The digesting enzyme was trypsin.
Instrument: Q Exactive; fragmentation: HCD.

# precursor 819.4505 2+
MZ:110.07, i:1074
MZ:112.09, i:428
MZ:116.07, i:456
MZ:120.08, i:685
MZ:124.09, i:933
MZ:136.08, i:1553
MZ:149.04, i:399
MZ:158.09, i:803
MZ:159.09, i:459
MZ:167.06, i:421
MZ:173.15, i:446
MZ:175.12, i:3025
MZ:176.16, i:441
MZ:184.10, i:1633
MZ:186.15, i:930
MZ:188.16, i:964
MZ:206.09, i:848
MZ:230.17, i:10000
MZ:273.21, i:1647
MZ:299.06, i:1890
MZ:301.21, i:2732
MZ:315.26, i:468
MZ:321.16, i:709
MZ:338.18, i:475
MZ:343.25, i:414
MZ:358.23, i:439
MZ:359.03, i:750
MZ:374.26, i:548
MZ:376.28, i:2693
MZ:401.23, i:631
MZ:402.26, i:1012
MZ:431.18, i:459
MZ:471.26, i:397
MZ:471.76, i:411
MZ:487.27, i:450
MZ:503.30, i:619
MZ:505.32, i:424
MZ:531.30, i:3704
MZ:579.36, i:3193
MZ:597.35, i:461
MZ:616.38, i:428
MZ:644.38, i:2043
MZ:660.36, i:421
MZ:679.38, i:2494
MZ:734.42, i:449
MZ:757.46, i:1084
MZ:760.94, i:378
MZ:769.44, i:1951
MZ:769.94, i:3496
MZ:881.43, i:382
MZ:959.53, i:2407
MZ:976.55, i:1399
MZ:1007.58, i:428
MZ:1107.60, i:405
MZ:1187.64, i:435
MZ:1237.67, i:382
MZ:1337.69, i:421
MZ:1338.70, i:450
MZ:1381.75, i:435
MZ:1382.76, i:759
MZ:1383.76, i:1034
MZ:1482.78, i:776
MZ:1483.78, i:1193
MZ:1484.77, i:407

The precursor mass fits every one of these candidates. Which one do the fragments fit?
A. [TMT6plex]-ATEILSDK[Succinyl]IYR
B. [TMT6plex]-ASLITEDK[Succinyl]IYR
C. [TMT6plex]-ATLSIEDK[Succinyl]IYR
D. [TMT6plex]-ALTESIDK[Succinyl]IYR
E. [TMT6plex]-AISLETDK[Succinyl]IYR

Chosen: A ([TMT6plex]-ATEILSDK[Succinyl]IYR). Match counts for b and y ions: 13 for A, 7 for B, 8 for C, 8 for D and 7 for E.

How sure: 0.90
Fragment matches: 112.09 immonium R-NH3; 136.08 immonium Y; 158.09 y(1)-NH3; 175.12 y(1); 230.17 whole tag; 273.21 a(1); 301.21 b(1); 321.16 y(2)-NH3; 338.18 y(2); 374.26 a(2); 402.26 b(2); 431.18 int SDK[Succinyl]; 503.30 a(3); 531.30 b(3); 616.38 a(4); 644.38 b(4); 679.38 y(4); 757.46 b(5); 881.43 y(6); 959.53 b(7); 1107.60 y(8); 1187.64 b(8); 1337.69 y(10); 1338.70 y(10) iso1